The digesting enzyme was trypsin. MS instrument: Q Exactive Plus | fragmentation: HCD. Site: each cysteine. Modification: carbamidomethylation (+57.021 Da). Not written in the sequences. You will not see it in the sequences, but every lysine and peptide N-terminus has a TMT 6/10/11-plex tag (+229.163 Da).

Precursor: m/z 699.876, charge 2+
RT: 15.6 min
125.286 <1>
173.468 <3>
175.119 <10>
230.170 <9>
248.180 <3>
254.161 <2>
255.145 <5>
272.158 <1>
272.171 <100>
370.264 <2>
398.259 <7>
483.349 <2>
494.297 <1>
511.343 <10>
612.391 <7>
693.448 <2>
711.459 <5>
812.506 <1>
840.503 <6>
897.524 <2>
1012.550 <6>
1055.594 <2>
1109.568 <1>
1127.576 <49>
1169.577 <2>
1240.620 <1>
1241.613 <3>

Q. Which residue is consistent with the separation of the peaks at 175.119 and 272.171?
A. For a gap of 97.052, the match is proline (P), with residue mass 97.053.

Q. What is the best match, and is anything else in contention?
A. PAITVEGDDPR
Match confidence: near certain

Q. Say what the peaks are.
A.
175.119: y1
272.171: y2
398.259: b2
511.343: b3
612.391: b4
711.459: b5
840.503: b6
897.524: b7
1012.550: b8
1127.576: b9
254.161: y2-H2O
255.145: y2-NH3
693.448: b5-H2O
1109.568: b9-H2O
370.264: a2
483.349: a3
812.506: a6
230.170: intact tag

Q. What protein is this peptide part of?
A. CHY-type domain-containing protein (CTHT_0069860, G0SHF7, Chaetomium thermophilum), residues 82 to 92.

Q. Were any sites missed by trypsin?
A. No, none.

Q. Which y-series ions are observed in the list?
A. y1 and y2.

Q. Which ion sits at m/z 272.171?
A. The ion y2 accounts for m/z 272.171: the last 2 residues (PR), charge 1+.